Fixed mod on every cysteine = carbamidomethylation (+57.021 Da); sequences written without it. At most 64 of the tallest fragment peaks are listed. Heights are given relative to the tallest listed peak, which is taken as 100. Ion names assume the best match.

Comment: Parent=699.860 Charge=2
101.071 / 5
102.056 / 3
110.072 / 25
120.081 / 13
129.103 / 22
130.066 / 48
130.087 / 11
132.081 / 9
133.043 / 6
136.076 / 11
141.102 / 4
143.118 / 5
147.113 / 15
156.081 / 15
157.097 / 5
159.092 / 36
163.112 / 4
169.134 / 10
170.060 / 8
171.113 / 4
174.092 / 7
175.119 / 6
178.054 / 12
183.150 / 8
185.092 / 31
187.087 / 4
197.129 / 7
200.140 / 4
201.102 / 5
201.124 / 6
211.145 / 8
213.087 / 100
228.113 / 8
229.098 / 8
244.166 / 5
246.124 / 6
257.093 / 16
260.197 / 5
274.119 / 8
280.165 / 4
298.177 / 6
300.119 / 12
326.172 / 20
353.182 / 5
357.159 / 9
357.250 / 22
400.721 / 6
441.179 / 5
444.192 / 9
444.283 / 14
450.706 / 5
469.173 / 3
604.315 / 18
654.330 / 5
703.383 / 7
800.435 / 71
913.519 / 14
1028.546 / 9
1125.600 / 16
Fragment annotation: {"y1": 147.113, "y2": 260.197, "y3": 357.250, "y4": 444.283, "y5": 604.315, "y6": 703.383, "y7": 800.435, "y7++": 400.721, "y8": 913.519, "y9": 1028.546, "y10": 1125.600, "b2": 274.119, "y1-H2O": 129.103, "y1-NH3": 130.087, "a2": 246.124, "internal-SPI-H2O": 280.165, "internal-SPI": 298.177, "internal-SPD": 300.119, "internal-PDL": 326.172, "internal-PVC": 357.159, "internal-PVCS": 444.192, "internal-PVCSPI": 654.330, "Imm-C(cam)": 133.043, "Imm-W": 159.092}
Interpretation: WSPDLPVCSPIK [very high]
Monoisotopic mass: 1397.7013 Da; Share of listed intensity explained: 45%; Protein: Beta-2-glycoprotein 1 (APOH, F6Z041); Neutral mass: 1397.705 Da

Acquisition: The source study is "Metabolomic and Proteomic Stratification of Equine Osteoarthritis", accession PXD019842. Organism(s): Equus caballus. Recorded for this sample: material: synovial fluid; extract: native (no depletion). The peptides result from digestion with trypsin. MS instrument: Q Exactive.